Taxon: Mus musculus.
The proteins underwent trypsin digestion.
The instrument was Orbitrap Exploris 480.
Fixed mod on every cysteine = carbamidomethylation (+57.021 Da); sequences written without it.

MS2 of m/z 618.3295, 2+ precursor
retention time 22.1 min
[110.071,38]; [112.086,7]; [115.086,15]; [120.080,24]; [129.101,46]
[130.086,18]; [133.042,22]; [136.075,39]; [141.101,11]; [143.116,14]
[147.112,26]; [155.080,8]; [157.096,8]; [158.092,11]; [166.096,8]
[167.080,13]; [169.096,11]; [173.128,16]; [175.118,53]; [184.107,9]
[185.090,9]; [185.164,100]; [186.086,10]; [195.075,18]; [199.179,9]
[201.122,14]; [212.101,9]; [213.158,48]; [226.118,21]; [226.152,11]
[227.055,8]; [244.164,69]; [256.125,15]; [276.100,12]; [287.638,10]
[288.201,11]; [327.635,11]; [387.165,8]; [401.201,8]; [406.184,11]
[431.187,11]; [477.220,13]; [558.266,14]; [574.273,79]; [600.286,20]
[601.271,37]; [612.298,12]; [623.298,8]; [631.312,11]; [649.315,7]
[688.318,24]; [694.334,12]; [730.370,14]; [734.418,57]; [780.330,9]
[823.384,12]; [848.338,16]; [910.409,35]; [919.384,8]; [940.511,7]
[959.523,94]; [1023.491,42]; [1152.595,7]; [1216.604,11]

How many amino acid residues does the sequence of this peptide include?
Length: 11 residues.

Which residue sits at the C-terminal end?
It is lysine (K).

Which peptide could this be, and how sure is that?
VILSEAYTDPK
Est. probability: 0.99

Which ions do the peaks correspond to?
129.101 [y1-18], 130.086 [y1-17], 136.075 [Y immonium], 147.112 [y1], 185.164 [a2], 213.158 [b2], 226.152 [y2-18], 244.164 [y2], 401.201 [LSEA internal], 623.298 [y5], 694.334 [y6], 823.384 [y7], 910.409 [y8], 1023.491 [y9]

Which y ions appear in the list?
y1, y2, y5, y6, y7, y8 and y9.

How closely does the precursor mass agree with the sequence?
The calculated m/z equals 618.3295; accordingly, the error equals -0.1 ppm.

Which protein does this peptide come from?
Tumor necrosis factor receptor type 1-associated DEATH domain protein (Tradd, Q3U0V2), residues 26 to 36.

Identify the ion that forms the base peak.
The peak at m/z 185.164 is the ion a2, which here means the first 2 residues (VI), charge 1+, minus CO.